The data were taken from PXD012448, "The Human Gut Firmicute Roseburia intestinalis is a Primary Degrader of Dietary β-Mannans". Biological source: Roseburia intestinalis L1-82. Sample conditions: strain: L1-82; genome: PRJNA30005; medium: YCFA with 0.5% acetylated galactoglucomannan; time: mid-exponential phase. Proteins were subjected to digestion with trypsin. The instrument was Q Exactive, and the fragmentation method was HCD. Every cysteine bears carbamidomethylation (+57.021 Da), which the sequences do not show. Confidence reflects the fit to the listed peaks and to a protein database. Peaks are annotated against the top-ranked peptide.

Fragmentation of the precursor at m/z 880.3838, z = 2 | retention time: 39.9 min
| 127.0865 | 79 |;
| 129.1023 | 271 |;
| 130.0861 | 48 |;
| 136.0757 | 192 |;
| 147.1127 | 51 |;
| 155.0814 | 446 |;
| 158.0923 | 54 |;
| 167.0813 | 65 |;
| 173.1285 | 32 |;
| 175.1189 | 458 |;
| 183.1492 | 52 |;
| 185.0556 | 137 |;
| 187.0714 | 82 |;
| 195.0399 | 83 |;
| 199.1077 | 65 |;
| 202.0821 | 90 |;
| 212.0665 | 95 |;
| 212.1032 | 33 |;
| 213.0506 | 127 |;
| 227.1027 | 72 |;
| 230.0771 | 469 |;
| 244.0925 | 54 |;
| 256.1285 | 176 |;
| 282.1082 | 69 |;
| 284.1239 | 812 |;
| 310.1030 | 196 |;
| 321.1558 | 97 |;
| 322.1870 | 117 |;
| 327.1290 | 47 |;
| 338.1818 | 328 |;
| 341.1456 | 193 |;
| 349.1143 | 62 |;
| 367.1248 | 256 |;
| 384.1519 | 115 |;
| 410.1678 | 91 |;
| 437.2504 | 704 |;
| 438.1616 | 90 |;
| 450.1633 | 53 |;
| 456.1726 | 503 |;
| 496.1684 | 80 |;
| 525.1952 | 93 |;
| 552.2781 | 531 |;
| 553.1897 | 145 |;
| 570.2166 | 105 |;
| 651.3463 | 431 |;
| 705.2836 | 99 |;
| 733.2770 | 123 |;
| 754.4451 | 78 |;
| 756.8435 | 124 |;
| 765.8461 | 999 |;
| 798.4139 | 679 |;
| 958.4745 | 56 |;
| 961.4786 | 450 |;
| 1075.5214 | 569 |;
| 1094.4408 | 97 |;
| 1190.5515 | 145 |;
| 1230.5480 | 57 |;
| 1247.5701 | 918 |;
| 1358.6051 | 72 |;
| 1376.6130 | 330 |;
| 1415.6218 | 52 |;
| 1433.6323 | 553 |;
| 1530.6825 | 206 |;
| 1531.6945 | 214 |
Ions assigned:
* 175.1189 = y1 +R
* 338.1818 = y2 +Y
* 437.2504 = y3 +V
* 552.2781 = y4 +D
* 651.3463 = y5 +V
* 798.4139 = y6 +F
* 961.4786 = y7 +Y
* 1075.5214 = y8 +N
* 1190.5515 = y9 +D
* 1247.5701 = y10 +G
* 1376.6130 = y11 +E
* 1433.6323 = y12 +G
* 1530.6825 = y13 +P
* 765.8461 = y13^2
* 230.0771 = b2 +DN
* 327.1290 = b3 +P
* 384.1519 = b4 +G
* 570.2166 = b6 +EG
* 158.0923 = y1-17
* 321.1558 = y2-17
* 1230.5480 = y10-17
* 1358.6051 = y11-18
* 1415.6218 = y12-18
* 756.8435 = y13-18^2
* 212.0665 = b2-18
* 213.0506 = b2-17
* 310.1030 = b3-17
* 367.1248 = b4-17
* 496.1684 = b5-17
* 553.1897 = b6-17
* 202.0821 = a2
* 127.0865 = internal-PG-28
* 155.0814 = internal-PG
* 187.0714 = internal-GE
* 212.1032 = internal-NP
* 244.0925 = internal-GEG
* 284.1239 = internal-PGE
* 341.1456 = internal-PGEG
* 450.1633 = internal-GDNY
* 456.1726 = internal-PGEGD
* 136.0757 = immonium Y
* 1531.6945 = y13 M+1
Sequence: DNPGEGDNYFVDVYR - 99%
Error: +2.6 ppm
Share of listed intensity explained: 86%
Bond coverage: 13 of 14
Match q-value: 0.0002
Protein: Hydrolase, NUDIX family (idi, C7GD95)
Residues: 125-139
Organism: Roseburia intestinalis
Neutral mass: 1758.753 Da
Order not shown by the fragments: D1-N2